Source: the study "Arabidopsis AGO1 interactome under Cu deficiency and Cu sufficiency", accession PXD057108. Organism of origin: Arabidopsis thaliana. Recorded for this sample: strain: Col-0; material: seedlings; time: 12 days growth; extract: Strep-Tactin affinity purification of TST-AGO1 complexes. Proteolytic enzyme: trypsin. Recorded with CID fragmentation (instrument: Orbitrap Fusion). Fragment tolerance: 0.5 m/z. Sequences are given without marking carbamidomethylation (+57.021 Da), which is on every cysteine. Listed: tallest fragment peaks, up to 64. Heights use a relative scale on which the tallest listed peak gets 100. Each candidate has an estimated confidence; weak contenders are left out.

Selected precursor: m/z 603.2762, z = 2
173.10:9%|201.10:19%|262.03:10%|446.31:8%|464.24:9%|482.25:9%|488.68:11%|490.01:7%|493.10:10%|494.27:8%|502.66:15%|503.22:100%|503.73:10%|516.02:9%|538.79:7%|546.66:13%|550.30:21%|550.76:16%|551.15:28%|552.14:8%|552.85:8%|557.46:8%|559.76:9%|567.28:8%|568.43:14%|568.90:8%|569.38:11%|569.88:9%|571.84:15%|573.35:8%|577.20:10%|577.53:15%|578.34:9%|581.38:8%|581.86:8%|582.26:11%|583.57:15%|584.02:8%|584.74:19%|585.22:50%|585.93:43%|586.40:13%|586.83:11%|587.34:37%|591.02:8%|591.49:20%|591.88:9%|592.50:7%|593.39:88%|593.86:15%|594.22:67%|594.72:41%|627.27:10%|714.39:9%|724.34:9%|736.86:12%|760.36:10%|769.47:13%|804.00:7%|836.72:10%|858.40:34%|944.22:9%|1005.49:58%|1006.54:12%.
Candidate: TVFGSSYSDSR [99%]
Modified residues: none
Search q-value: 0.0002
Measured neutral mass: 1204.538 Da
Residues whose order the peaks leave open: G4-S5, S8-D9, S10-R11
Explained peaks: 173.10 -> a2; 201.10 -> b2; 262.03 -> y2; 446.31 -> y4-H2O; 464.24 -> y4; 503.22 -> y9++; 552.85 -> y10++; 594.72 -> parent-H2O++; 627.27 -> y5; 714.39 -> y6; 724.34 -> b7-H2O; 858.40 -> y8; 1005.49 -> y9; 1006.54 -> y9 M+1